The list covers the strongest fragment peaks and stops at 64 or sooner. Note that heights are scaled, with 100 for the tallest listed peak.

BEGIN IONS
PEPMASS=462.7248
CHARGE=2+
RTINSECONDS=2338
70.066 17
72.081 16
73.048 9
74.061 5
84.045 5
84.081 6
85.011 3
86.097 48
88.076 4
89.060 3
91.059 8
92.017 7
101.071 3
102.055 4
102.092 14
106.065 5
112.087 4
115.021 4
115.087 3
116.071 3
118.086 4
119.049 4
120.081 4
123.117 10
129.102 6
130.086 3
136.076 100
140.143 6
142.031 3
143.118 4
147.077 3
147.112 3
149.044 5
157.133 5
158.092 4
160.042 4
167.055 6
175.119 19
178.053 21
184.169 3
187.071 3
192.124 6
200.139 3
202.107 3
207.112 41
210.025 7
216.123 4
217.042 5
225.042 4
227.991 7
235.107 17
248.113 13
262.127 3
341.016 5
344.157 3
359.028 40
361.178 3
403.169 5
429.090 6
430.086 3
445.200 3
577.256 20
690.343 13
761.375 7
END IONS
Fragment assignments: 74.061 immonium T; 84.045 immonium E-H2O; 86.097 immonium L/I; 102.055 immonium E; 112.087 immonium R-NH3; 136.076 immonium Y; 158.092 y1-NH3; 175.119 y1; 187.071 GE internal; 207.112 a2; 235.107 b2; 344.157 y3-NH3; 361.178 y3; 445.200 b4-H2O; 577.256 y5; 690.343 y6; 761.375 y7
Leading candidate: YAIDTGER [95%]
Theoretical neutral mass: 923.4349 Da | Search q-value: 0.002 | Stretches of unproven order: D4-T5, G6-E7

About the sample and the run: The sample originates from Mycolicibacterium smegmatis MC2 155. Conditions of this sample: strain: MC2155; treatment: anti-FLAG co-immunoprecipitation. The protease here was trypsin. Acquisition was done on Q Exactive.